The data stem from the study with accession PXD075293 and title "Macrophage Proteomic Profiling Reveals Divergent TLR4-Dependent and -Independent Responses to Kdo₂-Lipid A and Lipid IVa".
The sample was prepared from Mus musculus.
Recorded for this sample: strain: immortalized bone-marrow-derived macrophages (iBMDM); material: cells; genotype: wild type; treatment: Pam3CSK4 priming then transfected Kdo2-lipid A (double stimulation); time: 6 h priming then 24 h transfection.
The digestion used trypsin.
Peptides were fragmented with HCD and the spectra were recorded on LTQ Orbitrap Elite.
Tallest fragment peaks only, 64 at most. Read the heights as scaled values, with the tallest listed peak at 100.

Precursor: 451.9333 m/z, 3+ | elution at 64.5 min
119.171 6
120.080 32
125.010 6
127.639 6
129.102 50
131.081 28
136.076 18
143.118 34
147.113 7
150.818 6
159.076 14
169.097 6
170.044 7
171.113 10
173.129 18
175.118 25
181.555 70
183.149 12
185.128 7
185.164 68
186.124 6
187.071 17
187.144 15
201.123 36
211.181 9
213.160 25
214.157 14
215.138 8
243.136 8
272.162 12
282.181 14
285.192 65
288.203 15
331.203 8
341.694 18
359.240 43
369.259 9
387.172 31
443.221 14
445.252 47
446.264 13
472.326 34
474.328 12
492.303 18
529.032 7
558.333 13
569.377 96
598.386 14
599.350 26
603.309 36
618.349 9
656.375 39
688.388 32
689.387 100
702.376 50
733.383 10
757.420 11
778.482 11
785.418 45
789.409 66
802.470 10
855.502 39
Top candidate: RVLTEGEPLALR
How sure: almost certain, 99%
Modified residues: none
Bonds covered: 8 of 11
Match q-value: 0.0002
From protein: High affinity immunoglobulin gamma Fc receptor I (Fcgr1, P26151)
Taxon: Mus musculus
Precursor neutral mass: 1352.778 Da
Stretches of unproven order: R1-L3, T4-E5
Fragment ions: 569.377 y5, 285.192 y5^2, 785.418 b7, 359.240 y3, 656.375 b6, 472.326 y4, 120.080 b2-NH3^2, 599.350 b5, 175.118 y1, 288.203 y2, 282.181 PLA internal, 446.264 prec-NH3^3, 757.420 a7, 369.259 b3